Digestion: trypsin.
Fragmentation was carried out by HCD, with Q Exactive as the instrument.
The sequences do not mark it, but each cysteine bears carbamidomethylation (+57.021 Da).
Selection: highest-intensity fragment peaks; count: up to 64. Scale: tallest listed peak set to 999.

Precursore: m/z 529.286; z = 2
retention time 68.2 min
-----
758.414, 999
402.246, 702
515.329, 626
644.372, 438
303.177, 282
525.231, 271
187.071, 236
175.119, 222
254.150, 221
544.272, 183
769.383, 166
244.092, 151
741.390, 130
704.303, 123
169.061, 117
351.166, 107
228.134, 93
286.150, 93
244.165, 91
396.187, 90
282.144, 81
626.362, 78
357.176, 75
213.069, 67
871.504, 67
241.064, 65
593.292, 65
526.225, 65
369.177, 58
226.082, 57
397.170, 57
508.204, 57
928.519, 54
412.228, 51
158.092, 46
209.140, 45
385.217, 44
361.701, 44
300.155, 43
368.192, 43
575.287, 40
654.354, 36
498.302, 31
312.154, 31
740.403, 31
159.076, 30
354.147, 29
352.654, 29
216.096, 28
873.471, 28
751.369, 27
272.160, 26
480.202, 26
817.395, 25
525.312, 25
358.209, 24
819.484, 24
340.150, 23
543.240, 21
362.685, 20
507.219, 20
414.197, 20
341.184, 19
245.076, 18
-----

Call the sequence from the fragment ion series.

Precursor record: m/z 529.286 | charge 2+ | neutral mass 1056.557 Da.

From the C-terminus, the y series, with water plus one proton (19.018) as its origin:
y1 175.119: +156.101 = R
y2 303.177: +128.058 = Q
y3 402.246: +99.069 = V
y4 515.329: +113.083 = L/I
y5 644.372: +129.043 = E
y6 758.414: +114.042 = N
y7 871.504: +113.090 = L/I
y8 928.519: +57.015 = G
Spacing between the final y ion and MH+: 129.05 = E

b ions in order from the N-terminus, measured from a proton (1.007):
b(n) 187.071: +186.064 = a gap (could be W, or A + D, or E + G, in either order)
b(n) 300.155: +113.084 = L/I
b(n) 414.197: +114.042 = N
b(n) 543.240: +129.043 = E

Sequence matched: EGINEIVQR (theoretical mass 1056.556 Da). Note that the steps do not separate L from I.

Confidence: 0.99
Assignments:
  758.41 y6
  402.25 y3
  515.33 y4
  644.37 y5
  303.18 y2
  525.23 b5-H2O
  187.07 b2
  175.12 y1
  244.09 internal-NE
  741.39 y6-NH3
  169.06 b2-H2O
  228.13 internal-IN
  286.15 y2-NH3
  396.19 b4-H2O
  282.14 b3-H2O
  626.36 y5-H2O
  357.18 internal-INE
  871.50 y7
  226.08 internal-NE-H2O
  397.17 b4-NH3
  928.52 y8
  158.09 y1-NH3
  385.22 y3-NH3
  300.16 b3
  498.30 y4-NH3
  740.40 y6-H2O
  159.08 a2
  216.10 internal-NE-CO
  272.16 a3
  543.24 b5
  414.20 b4